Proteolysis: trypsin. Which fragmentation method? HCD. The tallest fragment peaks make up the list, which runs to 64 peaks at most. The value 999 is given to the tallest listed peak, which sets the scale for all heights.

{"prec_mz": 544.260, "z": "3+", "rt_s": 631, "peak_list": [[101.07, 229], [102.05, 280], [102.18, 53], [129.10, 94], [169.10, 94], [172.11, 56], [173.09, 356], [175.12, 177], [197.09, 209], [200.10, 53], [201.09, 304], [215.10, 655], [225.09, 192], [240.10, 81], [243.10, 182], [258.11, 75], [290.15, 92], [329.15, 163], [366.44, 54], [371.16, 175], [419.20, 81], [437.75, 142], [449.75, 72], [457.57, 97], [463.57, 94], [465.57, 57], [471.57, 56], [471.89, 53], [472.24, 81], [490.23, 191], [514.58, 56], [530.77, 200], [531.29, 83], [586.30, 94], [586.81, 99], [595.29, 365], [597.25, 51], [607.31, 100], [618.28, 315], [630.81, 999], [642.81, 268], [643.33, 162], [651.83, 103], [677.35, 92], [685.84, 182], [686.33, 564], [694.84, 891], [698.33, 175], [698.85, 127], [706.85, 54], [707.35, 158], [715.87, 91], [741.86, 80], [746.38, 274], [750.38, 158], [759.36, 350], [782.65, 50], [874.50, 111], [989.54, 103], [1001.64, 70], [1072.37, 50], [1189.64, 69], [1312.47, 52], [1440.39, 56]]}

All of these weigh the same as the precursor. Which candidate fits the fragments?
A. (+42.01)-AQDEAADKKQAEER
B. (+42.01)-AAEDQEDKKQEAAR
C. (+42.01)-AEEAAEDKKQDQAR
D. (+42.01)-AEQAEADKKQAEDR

Answer: D

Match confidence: 99%
Peak labels:
immonium Q 101.07
immonium E 102.05
QA-CO internal 172.11
AE-CO internal 173.09
y1 175.12
QA internal 200.10
AE internal 201.09
a2 215.10
b2-H2O 225.09
EQ-H2O internal 240.10
b2 243.10
EQ internal 258.11
y2 290.15
b3 371.16
y7 2+ 437.75
y4 490.23
y9 2+ 530.77
y10-H2O 2+ 586.30
y10 2+ 595.29
y5 618.28
y11 2+ 630.81
y12-H2O 2+ 685.84
y12-NH3 2+ 686.33
y12 2+ 694.84
y6 746.38
y13 2+ 759.36